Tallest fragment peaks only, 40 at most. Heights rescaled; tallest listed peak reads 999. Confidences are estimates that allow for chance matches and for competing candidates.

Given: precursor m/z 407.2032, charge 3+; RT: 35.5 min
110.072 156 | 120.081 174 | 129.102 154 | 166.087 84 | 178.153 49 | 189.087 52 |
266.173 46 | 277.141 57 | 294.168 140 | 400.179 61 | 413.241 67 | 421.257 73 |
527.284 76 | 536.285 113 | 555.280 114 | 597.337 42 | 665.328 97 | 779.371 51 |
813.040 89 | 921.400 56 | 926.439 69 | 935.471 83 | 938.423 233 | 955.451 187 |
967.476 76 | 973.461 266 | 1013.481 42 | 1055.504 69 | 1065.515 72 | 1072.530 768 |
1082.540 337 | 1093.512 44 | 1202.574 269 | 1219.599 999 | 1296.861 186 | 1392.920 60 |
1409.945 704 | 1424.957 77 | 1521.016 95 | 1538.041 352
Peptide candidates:
* HRFNEDRVF (confidence 99%)
Mods: none; Elemental formula: C54H78N18O15; Monoisotopic mass: 1218.5894 Da; Precursor mass error: -1.3 ppm; Intensity explained: 48%; Bonds covered: 8 of 8; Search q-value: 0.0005; From protein: Centrosome and spindle pole-associated protein 1 (CSPP1, Q1MSJ5); Position in protein: 305-313; Measured neutral mass: 1218.588 Da
What each peak is:
110.072 156 imm. H | 120.081 174 imm. F | 129.102 154 ? | 166.087 84 y1 | 178.153 49 ? | 189.087 52 ? |
266.173 46 a2 | 277.141 57 b2-NH3 | 294.168 140 b2 | 400.179 61 b6++ | 413.241 67 a3 | 421.257 73 y3 |
527.284 76 a4 | 536.285 113 y4 | 555.280 114 b4 | 597.337 42 ? | 665.328 97 y5 | 779.371 51 y6 |
813.040 89 ? | 921.400 56 ? | 926.439 69 y7 | 935.471 83 ? | 938.423 233 b7-NH3 | 955.451 187 b7 |
967.476 76 ? | 973.461 266 ? | 1013.481 42 ? | 1055.504 69 ? | 1065.515 72 y8-NH3 | 1072.530 768 ? |
1082.540 337 y8 | 1093.512 44 ? | 1202.574 269 ? | 1219.599 999 parent | 1296.861 186 ? | 1392.920 60 ? |
1409.945 704 ? | 1424.957 77 ? | 1521.016 95 ? | 1538.041 352 ?

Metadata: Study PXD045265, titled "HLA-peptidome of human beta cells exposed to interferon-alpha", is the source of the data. The sample was taken from Homo sapiens. Recorded for this sample: strain: ECN90 beta-cell line; material: pancreatic beta cells; treatment: interferon-alpha; fraction: even HPLC fractions pool. The peptides went into the measurement without being digested by a protease. Instrument | Q Exactive HF.